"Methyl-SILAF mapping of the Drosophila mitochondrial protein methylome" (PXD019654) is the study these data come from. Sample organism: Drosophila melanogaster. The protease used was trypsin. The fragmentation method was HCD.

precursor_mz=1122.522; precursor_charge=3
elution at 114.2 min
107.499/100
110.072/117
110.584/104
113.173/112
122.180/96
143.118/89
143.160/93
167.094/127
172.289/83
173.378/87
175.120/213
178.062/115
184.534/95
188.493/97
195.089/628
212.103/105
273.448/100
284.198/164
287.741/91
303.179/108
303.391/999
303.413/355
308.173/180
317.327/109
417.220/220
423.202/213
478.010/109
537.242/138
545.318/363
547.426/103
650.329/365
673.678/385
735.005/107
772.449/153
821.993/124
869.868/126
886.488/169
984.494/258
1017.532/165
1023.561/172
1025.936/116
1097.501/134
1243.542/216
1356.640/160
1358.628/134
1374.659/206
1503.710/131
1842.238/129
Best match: GHLDNISNNMFIGATNYENNEMNNIKNQR, confident
Mods: none; Molecular formula: C139H217N45O49S2; Calculated monoisotopic mass: 3364.5313 Da; Matched intensity: 47%; Bonds covered: 16 of 28; Protein match: Aconitate hydratase, mitochondrial (mAcon1, Q9VIE8); Position in protein: 616-644; Taxon: Drosophila melanogaster; Neutral mass: 3364.544 Da
Fragment matches: 110.072 [immonium H]; 167.094 [a2]; 175.120 [y1]; 195.089 [b2]; 212.103 [b4(2+)]; 303.179 [y2]; 308.173 [b3]; 417.220 [y3]; 423.202 [b4]; 537.242 [b5]; 545.318 [y4]; 650.329 [b6]; 772.449 [y6]; 886.488 [y7]; 1017.532 [y8]; 1243.542 [b11]; 1356.640 [b12]; 1358.628 [y23(2+)]; 1374.659 [y11]; 1503.710 [y12]